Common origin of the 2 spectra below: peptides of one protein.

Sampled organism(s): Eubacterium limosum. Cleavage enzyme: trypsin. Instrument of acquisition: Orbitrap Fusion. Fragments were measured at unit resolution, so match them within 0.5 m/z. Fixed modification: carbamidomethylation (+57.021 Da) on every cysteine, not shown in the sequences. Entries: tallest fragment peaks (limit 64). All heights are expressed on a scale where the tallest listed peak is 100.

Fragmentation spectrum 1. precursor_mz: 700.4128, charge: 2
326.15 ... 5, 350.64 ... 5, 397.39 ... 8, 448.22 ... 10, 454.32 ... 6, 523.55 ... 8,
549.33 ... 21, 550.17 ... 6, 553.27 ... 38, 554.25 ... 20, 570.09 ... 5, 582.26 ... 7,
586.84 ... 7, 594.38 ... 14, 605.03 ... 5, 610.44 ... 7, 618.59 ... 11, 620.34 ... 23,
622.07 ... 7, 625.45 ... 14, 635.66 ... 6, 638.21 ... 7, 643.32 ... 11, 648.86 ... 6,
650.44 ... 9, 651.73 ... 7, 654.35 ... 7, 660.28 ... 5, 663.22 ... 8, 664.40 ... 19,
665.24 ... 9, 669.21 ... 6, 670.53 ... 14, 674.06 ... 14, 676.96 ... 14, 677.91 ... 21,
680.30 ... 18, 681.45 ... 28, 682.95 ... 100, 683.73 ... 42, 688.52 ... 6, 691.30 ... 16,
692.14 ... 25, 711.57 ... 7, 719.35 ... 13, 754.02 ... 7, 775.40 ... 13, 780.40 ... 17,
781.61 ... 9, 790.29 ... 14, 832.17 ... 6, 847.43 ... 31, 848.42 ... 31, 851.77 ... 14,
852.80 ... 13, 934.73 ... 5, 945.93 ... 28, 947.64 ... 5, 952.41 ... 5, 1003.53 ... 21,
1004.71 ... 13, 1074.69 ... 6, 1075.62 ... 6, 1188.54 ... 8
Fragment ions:
* 448.22 = y4
* 549.33 = y5 +T
* 620.34 = y6 +A
* 719.35 = y7 +V
* 790.29 = y8 +A
* 847.43 = y9 +G
* 1003.53 = y11 +GV
* 1074.69 = y12 +A
* 594.38 = y13^2 +L
* 326.15 = b3 +VLL
* 397.39 = b4 +A
* 454.32 = b5 +G
* 553.27 = b6 +V
* 610.44 = b7 +G
* 681.45 = b8 +A
* 780.40 = b9 +V
* 691.30 = prec-18^2
* 550.17 = y5 iso1
* 1004.71 = y11 iso1
Best match: VLLAGVGAVATTAEK - confident

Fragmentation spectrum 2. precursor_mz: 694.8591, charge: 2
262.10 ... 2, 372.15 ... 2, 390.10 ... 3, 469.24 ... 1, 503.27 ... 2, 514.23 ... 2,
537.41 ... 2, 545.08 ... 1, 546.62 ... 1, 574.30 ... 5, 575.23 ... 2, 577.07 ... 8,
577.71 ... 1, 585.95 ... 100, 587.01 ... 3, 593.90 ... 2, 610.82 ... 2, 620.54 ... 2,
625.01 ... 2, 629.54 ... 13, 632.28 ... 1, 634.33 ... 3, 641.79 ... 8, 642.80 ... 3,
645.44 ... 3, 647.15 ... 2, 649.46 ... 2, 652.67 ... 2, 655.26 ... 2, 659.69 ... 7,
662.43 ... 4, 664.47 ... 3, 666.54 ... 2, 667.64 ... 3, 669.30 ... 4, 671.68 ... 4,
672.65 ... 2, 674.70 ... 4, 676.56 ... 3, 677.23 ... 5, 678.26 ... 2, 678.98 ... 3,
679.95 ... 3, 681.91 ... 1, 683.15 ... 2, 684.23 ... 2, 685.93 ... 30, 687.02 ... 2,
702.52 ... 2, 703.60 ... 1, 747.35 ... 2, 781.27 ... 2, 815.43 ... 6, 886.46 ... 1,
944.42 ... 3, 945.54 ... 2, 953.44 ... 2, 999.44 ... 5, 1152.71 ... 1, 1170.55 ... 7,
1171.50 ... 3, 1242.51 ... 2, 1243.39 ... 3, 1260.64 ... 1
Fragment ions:
* 262.10 = y2 +DK
* 390.10 = y3 +K
* 503.27 = y4 +I
* 574.30 = y5 +A
* 944.42 = y8 +ELQ
* 1170.55 = y10 +PE
* 585.95 = y10^2
* 629.54 = y11^2 +S
* 999.44 = b9
* 1242.51 = b11 +KD
* 372.15 = y3-18
* 577.07 = y10-18^2
* 669.30 = b6-18
* 685.93 = prec-18^2
* 575.23 = y5 iso1
* 945.54 = y8 iso1
* 1171.50 = y10 iso1
Best match: MSPEELQAIKDK - confident

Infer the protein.
Phasin family protein (B2M23_01605, A0AAC9QRB7).

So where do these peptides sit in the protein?
VLLAGVGAVATTAEK (13-27), MSPEELQAIKDK (86-97).

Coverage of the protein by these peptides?
Together they cover 27 out of 115 residues (23%).